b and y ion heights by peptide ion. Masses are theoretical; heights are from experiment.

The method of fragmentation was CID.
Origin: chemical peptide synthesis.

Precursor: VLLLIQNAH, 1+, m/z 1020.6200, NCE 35
326.244 5 b3
341.157 10 y3
439.328 29 b4
469.215 29 y4
552.412 33 b5
582.299 29 y5
680.471 13 b6
695.383 38 y6
794.513 29 b7
808.468 28 y7
865.551 100 b8
921.552 3 y8

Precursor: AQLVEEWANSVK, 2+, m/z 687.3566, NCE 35
200.103 11 b2
246.181 5 y2
313.187 48 b3
333.213 11 y3
412.255 32 b4
417.211 3 y7++
447.256 31 y4
518.293 30 y5
531.267 4 y9++
541.298 29 b5
587.809 11 y10++
670.341 71 b6
704.373 32 y6
833.415 32 y7
856.420 16 b7
927.457 48 b8
962.458 100 y8
1041.500 9 b9
1061.526 68 y9
1128.532 8 b10
1174.610 60 y10
1227.600 13 b11

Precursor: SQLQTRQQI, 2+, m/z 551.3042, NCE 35
216.098 32 b2
260.160 5 y2
323.188 1 y5++
329.182 16 b3
357.698 1 b6++
387.217 1 y6++
388.219 6 y3
421.728 9 b7++
443.759 10 y7++
457.241 9 b4
485.757 100 b8++
507.788 2 y8++
544.320 11 y4
558.288 4 b5
645.368 32 y5
714.389 22 b6
773.426 29 y6
842.448 20 b7
886.510 36 y7
970.506 2 b8

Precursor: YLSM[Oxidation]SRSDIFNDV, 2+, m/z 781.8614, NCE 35
233.113 2 y2
277.155 4 b2
347.156 9 y3
364.187 2 b3
421.197 1 b7++
483.238 2 y8++
494.225 32 y4
511.222 4 b4
535.253 5 b9++
598.254 3 b5
600.272 4 y10++
607.309 7 y5
608.787 8 b10++
643.788 21 y11++
665.808 23 b11++
700.330 8 y12++
722.336 13 y6
723.322 88 b12++
754.355 22 b6
809.368 4 y7
841.387 15 b7
956.414 23 b8
965.469 5 y8
1052.501 8 y9
1069.498 100 b9
1199.536 6 y10
1216.567 40 b10
1286.568 14 y11
1330.610 3 b11
1399.652 1 y12
1445.637 1 b12